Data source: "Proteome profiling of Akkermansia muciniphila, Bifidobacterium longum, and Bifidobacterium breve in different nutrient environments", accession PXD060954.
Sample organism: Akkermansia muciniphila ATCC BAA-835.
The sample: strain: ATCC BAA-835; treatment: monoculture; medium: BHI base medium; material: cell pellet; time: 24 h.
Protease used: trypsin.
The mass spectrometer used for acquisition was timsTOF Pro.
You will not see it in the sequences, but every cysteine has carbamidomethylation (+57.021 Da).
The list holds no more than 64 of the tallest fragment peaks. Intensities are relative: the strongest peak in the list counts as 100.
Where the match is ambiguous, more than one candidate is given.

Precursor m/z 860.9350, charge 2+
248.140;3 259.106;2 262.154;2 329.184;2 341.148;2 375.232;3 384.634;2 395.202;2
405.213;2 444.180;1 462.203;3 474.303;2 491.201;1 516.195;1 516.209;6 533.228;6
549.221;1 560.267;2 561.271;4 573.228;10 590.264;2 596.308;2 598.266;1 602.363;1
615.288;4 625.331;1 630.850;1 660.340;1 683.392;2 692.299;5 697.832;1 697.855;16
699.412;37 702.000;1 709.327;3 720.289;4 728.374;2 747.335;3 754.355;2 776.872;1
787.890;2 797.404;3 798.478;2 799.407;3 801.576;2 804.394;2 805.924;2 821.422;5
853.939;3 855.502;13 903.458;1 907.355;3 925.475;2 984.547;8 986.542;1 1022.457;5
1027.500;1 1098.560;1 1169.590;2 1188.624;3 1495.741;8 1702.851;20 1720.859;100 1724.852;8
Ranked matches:
* QFGEAGFEGVPQVISR - near certain
PTMs: none
Molecular formula: C77H117N21O24
Intensity explained: 61%
Bonds covered: 11 of 15
Protein match: Transcription-repair-coupling factor (mfd, A0AAX0WQL0)
Position in protein: 163-178
Organism: Akkermansia muciniphila
Neutral mass: 1719.855 Da
Order not shown by the fragments: Q1-E4, S15-R16
Fragment matches:
248.140,a_2
259.106,b_2-NH3
262.154,y_2
375.232,y_3
444.180,b_4-H2O
462.203,b_4
474.303,y_4
516.209,b_5-NH3
533.228,b_5
573.228,b_6-NH3
590.264,b_6
602.363,y_5
699.412,y_6
720.289,b_7-NH3
787.890,y_15-H2O^2
798.478,y_7
855.502,y_8
984.547,y_9
1022.457,b_10
1188.624,y_11
1720.859,p